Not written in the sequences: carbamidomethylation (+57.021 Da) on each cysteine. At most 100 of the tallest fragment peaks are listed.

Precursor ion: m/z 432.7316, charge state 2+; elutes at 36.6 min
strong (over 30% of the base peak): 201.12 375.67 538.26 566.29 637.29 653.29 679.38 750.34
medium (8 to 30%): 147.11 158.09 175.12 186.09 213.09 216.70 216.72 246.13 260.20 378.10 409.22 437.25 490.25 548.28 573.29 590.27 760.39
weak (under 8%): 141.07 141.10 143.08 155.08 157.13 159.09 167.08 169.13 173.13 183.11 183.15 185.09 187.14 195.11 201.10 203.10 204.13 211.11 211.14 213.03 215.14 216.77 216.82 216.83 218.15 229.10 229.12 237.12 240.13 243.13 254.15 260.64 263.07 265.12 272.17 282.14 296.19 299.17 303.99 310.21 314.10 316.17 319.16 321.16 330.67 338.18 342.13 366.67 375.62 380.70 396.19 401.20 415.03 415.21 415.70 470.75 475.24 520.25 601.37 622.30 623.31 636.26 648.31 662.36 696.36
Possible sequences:
  NALEVYR, 0.98
Modified residues: none
Bond coverage: 5 of 6
Protein: Phosphopantothenate--cysteine ligase (PPCS, A0A3S5ZP75)
Protein's organism: Bos taurus
Neutral mass: 863.449 Da
Stretches of unproven order: N1-A2
Fragment annotation: {"158.09": "a2", "175.12": "y1", "186.09": "b2", "282.14": "b3-NH3", "299.17": "b3", "321.16": "y2-NH3", "338.18": "y2", "437.25": "y3", "548.28": "y4-H2O", "566.29": "y4", "679.38": "y5"}

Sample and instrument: Sample source (organism): Bos taurus. Sample details: material: hypothalamic arcuate nucleus. Digestion was done with trypsin. For these measurements the instrument was Q Exactive HF and fragmentation was done by HCD.